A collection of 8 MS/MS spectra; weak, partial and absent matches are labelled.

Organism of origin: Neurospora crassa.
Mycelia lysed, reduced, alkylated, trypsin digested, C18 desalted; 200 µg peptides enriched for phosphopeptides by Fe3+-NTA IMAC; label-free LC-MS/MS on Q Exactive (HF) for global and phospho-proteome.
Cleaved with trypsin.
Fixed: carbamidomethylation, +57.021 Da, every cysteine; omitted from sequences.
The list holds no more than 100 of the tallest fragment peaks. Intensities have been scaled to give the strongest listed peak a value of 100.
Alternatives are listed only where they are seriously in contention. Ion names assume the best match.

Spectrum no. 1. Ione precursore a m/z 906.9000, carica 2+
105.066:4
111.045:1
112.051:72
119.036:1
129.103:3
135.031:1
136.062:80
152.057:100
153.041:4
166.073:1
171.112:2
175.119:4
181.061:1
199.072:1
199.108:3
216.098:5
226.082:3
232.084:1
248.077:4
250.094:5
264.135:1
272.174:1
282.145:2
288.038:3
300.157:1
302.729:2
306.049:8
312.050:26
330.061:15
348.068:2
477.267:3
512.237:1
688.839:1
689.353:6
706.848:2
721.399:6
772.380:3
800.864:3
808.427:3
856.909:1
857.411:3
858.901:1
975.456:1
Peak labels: y5 477.267, y7 +PD 689.353, b2 +SQ 216.098, y1-H2O 129.103, y8-H3PO4 772.380, b2-NH3 199.072
Call: SQPTTETPTT[Phospho]PDAATSK (confidence 45%); else SQPTTET[Phospho]PTTPDAATSK (confidence 35%); else something else (confidence 20%)
Measured neutral mass: 1811.785 Da

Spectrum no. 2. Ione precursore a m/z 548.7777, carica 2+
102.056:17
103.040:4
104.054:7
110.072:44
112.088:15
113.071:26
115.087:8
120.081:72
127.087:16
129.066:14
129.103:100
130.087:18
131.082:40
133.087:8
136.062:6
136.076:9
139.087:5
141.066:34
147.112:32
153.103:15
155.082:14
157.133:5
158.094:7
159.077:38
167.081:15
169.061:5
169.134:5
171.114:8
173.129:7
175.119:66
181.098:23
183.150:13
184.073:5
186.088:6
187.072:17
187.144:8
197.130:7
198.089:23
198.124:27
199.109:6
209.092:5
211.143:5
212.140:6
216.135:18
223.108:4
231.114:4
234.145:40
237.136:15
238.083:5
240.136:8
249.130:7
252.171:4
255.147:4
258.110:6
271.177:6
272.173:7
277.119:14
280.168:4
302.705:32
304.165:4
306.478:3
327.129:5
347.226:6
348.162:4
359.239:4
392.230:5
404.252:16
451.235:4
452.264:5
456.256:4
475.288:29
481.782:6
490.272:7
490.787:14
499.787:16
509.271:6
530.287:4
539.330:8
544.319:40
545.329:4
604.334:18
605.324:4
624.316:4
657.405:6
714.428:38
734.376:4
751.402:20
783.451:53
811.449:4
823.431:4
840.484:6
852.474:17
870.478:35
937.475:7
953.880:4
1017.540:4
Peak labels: y1 +R 175.119, y3 +AL 359.239, y5 +GQ 544.319, y6 +L 657.405, y7 +G 714.428, b2 +KS 216.135, b5²⁺ +S[Phospho]GL 277.119, y1-NH3 158.094, y2-NH3 271.177, y8-H3PO4 783.451, y8-H3PO4²⁺ 392.230, y9-H3PO4 870.478, b2-H2O 198.124, b2-NH3 199.109, precursor-H3PO4²⁺ 499.787, imm R-NH3 112.088
Call: KSS[Phospho]GLGQALR (confidence 99%)
Mods: phosphorylation on S3; Calculated mass: 1095.5438 Da; Backbone bonds with an ion: 6 of 9; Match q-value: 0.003; Protein match: Longevity-assurance protein 1 (NCU00008, Q7RY97); Measured neutral mass: 1095.541 Da

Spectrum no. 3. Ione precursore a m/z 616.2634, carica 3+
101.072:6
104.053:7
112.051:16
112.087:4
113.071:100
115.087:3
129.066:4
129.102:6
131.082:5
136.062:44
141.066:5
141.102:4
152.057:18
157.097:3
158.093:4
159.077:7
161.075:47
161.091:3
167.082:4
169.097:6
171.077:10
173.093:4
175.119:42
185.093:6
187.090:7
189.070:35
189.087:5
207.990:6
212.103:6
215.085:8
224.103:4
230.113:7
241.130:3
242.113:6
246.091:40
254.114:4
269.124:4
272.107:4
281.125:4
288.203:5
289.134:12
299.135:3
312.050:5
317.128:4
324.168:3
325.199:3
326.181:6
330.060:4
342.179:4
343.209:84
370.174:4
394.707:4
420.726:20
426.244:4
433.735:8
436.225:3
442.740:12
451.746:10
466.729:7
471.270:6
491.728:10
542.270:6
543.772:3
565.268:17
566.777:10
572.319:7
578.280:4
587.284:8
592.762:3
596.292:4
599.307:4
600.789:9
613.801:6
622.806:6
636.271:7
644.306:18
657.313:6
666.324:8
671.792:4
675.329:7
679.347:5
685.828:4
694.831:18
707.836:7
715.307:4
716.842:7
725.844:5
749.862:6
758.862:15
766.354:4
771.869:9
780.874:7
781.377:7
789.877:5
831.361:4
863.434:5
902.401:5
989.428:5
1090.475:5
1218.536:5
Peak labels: y1 +R 175.119, y3 +PA 343.209, y6 +RTT[Phospho] 781.377, y9²⁺ +GSG 491.728, y11²⁺ +SD 592.762, y12²⁺ +S 636.271, y13²⁺ +A 671.792, y14²⁺ +S 715.307, b2 +GM 189.070, b3 +G 246.091, b4 +A 317.128, y1-NH3 158.093, y3-H2O 325.199, y3-NH3 326.181, y4-H3PO4 426.244, y9-H3PO4²⁺ 442.740, y11-H3PO4²⁺ 543.772, y12-H3PO4²⁺ 587.284, y13-H3PO4²⁺ 622.806, y14-H3PO4²⁺ 666.324, y15-H3PO4²⁺ 716.842, y17-H3PO4²⁺ 780.874, a2 161.075, a4 289.134, GAT-H2O internal 212.103, GAT internal 230.113, imm M 104.053, imm R-NH3 112.087
Call: GMGATSASSDGSGRTT[Phospho]PAR (confidence 85%); else GMGATSASSDGSGRT[Phospho]TPAR (confidence 5%); else GMGATSASSDGS[Phospho]GRTTPAR (confidence 5%)
Mods: phosphorylation on T16; Calculated mass: 1845.7677 Da; Backbone bonds with an ion: 11 of 18; Protein match: Actin-related protein 2/3 complex subunit 5 (NCU03438, Q1K5B4); Measured neutral mass: 1845.768 Da

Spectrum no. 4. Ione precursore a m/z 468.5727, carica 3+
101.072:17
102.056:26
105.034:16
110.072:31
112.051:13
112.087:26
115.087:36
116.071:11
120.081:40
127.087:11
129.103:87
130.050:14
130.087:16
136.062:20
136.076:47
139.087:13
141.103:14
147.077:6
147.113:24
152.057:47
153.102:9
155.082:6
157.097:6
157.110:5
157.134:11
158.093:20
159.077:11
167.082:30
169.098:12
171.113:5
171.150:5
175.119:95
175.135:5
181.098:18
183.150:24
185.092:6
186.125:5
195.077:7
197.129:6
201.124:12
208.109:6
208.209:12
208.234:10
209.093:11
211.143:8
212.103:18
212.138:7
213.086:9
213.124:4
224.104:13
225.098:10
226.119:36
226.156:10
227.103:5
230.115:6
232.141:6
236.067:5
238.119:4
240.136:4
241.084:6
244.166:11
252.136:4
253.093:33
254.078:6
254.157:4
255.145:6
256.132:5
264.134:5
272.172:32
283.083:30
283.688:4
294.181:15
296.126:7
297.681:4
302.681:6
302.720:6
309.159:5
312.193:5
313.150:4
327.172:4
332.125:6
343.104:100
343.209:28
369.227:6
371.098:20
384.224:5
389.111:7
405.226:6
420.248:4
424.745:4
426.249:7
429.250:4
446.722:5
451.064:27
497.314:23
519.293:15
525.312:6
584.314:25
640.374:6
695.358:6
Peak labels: y1 +R 175.119, y3 +PA 343.209, b2 +TG 159.077, b4 +KP 384.224, b5 +I 497.314, b6²⁺ +P 297.681, b8²⁺ +QS 405.226, y1-H2O 157.110, y1-NH3 158.093, y4-H3PO4 426.249, y6-H3PO4 584.314, imm Q 101.072, imm R-NH3 112.087
Call: TGKPIPQSAT[Phospho]PAR (confidence 75%); else TGKPIPQS[Phospho]ATPAR (confidence 10%)
Protein match: Vacuolar protein sorting-associated protein 1 (NCU04100, Q7S7H9); Measured neutral mass: 1402.696 Da

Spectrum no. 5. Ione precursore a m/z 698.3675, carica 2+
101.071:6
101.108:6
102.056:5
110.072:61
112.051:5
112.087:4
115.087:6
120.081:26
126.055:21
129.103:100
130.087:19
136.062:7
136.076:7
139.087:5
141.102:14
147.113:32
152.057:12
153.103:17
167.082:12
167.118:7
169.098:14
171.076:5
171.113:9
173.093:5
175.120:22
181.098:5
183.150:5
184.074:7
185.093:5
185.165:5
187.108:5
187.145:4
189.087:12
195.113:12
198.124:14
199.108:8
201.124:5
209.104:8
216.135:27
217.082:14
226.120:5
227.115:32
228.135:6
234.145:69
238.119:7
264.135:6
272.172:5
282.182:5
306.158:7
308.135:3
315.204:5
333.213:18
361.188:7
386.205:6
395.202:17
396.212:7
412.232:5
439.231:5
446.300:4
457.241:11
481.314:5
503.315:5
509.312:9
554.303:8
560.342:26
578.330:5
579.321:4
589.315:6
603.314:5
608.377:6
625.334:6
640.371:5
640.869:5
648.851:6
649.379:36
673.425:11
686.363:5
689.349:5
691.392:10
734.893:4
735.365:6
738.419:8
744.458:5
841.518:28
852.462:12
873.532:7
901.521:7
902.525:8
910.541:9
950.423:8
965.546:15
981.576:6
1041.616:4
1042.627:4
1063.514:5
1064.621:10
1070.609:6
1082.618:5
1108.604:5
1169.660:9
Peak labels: y1 +K 147.113, y2 +S 234.145, y3 +V 333.213, y4 +L 446.300, y5 +G 503.315, y6 +G 560.342, y7 +I 673.425, y8 +A 744.458, y9 +P 841.518, b2 +KS 216.135, b10 950.423, b11 +L 1063.514, y1-H2O 129.103, y1-NH3 130.087, y3-H2O 315.204, y10-H3PO4 910.541, y11-H3PO4 981.576, y12-H3PO4 1082.618, y13-H3PO4 1169.660, b2-H2O 198.124, b2-NH3 199.108, b5-H3PO4 457.241, b6-H3PO4 554.303, b7-H3PO4 625.334, b8-H3PO4 738.419, b10-H3PO4 852.462, b11-H3PO4 965.546, b12-H3PO4 1064.621, a1 101.108, precursor-H3PO4²⁺ 649.379, precursor-H2O²⁺ 689.349, IGG internal 228.135, PAI internal 282.182, PAIGGL internal 509.312
Call: KSTAS[Phospho]PAIGGLVSK (confidence 95%)
Mods: phosphorylation on S5; Calculated mass: 1394.7170 Da; Backbone bonds with an ion: 10 of 13; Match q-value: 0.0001; Protein match: non-specific serine/threonine protein kinase (stk-16, V5IQZ8); Measured neutral mass: 1394.720 Da

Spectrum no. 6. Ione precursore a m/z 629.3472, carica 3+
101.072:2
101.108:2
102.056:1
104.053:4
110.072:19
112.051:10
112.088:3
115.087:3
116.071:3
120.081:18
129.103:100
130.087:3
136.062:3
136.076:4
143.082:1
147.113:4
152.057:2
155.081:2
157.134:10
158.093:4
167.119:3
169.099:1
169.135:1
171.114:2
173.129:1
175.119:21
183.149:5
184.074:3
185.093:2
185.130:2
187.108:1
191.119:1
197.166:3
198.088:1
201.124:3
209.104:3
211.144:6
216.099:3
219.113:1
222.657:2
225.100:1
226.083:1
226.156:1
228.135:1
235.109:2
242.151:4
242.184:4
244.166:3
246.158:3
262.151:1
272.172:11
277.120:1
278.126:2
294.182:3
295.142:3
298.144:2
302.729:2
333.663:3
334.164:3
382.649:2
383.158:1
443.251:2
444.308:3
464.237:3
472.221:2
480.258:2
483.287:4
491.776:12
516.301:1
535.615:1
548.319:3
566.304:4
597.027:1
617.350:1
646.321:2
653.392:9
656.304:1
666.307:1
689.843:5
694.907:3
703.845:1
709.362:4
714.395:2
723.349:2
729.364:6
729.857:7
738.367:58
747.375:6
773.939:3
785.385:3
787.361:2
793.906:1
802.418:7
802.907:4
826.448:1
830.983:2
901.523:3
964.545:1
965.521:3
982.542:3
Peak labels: y1 +R 175.119, y3 +LR 444.308, y3²⁺ 222.657, y7²⁺ 443.251, y8 +P 982.542, y8²⁺ 491.776, y9²⁺ +L 548.319, y11²⁺ +PI 653.392, b2 +KL 242.184, y1-NH3 158.093, y8-H2O 964.545, y8-NH3 965.521, y12-H3PO4²⁺ 694.907, y14-H3PO4²⁺ 773.939, b5-H3PO4 483.287, b5-H3PO4²⁺ 242.151, a1 101.108, imm Q 101.072, imm R-NH3 112.088
Call: KLSAT[Phospho]PILPPQTDLRR (confidence 90%); else KLS[Phospho]ATPILPPQTDLRR (confidence 10%)
Mods: phosphorylation on T5; Calculated mass: 1885.0186 Da; Backbone bonds with an ion: 7 of 15; Protein match: Ankyrin repeat protein nuc-2 (nuc-2, Q01317); Measured neutral mass: 1885.020 Da

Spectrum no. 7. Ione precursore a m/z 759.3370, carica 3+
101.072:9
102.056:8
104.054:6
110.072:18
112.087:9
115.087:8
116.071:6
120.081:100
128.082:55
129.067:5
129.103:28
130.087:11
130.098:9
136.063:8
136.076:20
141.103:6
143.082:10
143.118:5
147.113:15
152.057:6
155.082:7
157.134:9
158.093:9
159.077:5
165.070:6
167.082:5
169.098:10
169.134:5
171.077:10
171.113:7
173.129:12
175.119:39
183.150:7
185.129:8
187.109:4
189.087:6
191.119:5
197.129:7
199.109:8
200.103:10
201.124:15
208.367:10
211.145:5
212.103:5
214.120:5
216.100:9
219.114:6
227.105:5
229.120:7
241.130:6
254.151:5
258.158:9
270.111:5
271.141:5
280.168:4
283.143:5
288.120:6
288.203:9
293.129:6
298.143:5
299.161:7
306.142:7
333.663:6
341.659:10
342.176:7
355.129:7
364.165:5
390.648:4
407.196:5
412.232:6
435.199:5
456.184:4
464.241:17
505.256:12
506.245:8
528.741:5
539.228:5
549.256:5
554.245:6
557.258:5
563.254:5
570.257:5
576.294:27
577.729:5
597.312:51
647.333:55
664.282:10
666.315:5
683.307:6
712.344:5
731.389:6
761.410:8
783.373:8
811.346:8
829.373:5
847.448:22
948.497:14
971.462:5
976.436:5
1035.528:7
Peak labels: y1 +R 175.119, y5 597.312, y5²⁺ 299.161, y6 +D 712.344, y7 +A 783.373, y9 +ST 971.462, b7 829.373, b8 +F 976.436, y1-NH3 158.093, b4-H3PO4 412.232, b6-H2O 664.282, b7-H3PO4 731.389, b7-H2O 811.346, TAD-H2O internal 270.111, TAD internal 288.120, imm H 110.072, imm R-NH3 112.087, imm F 120.081
Call: RSS[Phospho]VATFFTNNSTADPTSHR (confidence 45%); else RS[Phospho]SVATFFTNNSTADPTSHR (confidence 40%); else something else (confidence 15%)
Protein match: Rap-GAP domain-containing protein (NCU04105, V5IPH2); Measured neutral mass: 2274.989 Da

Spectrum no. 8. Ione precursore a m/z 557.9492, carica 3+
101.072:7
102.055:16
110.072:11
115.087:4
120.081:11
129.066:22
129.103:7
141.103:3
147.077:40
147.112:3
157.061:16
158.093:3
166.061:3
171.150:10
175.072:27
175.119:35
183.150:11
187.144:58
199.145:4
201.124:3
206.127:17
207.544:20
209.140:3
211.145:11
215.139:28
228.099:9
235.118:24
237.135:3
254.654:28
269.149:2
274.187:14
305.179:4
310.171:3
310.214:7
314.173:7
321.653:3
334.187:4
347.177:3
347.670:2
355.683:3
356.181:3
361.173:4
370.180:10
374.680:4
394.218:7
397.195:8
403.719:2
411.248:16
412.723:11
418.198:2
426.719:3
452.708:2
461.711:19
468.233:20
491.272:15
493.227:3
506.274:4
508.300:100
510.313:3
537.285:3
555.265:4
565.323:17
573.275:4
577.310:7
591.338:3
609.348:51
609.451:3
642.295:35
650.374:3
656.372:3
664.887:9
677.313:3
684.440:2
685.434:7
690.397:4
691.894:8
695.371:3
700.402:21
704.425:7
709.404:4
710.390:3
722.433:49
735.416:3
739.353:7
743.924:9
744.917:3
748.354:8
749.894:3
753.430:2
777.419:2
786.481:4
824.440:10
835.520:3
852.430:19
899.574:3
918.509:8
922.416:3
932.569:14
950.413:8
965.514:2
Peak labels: y1 +R 175.119, y2 +V 274.187, y3 +H 411.248, y3²⁺ 206.127, y4 +P 508.300, y4²⁺ 254.654, y5 +T 609.348, y5²⁺ 305.179, y6 +L 722.433, y7 +L 835.520, y8 +P 932.569, b2 +SS 175.072, b6 573.275, b9 +S[Phospho]PL 950.413, y1-NH3 158.093, y3-NH3 394.218, y4-NH3 491.272, y5-H2O 591.338, y6-H2O 704.425, y12-H3PO4²⁺ 664.887, y13-H3PO4²⁺ 700.402, y14-H3PO4²⁺ 743.924, b2-H2O 157.061, b3-H2O 228.099, b6-H2O 555.265, b7-H3PO4 642.295, b7-H3PO4²⁺ 321.653, b8-H3PO4 739.353, b8-H3PO4²⁺ 370.180, b9-H3PO4 852.430, b9-H3PO4²⁺ 426.719, b10-H3PO4 965.514, a2 147.077, a9 922.416, AG-CO internal 101.072, AG internal 129.066, PL-CO internal 183.150, LT-CO internal 187.144, HV-CO internal 209.140, PL internal 211.145, LT internal 215.139, PH internal 235.118, HV internal 237.135, PHV internal 334.187, imm H 110.072
Call: SSAGRNS[Phospho]PLLTPHVR (confidence 99%)
Mods: phosphorylation on S7; Calculated mass: 1670.8254 Da; Backbone bonds with an ion: 10 of 14; Protein match: non-specific serine/threonine protein kinase (stk-30, Q7RX41); Measured neutral mass: 1670.826 Da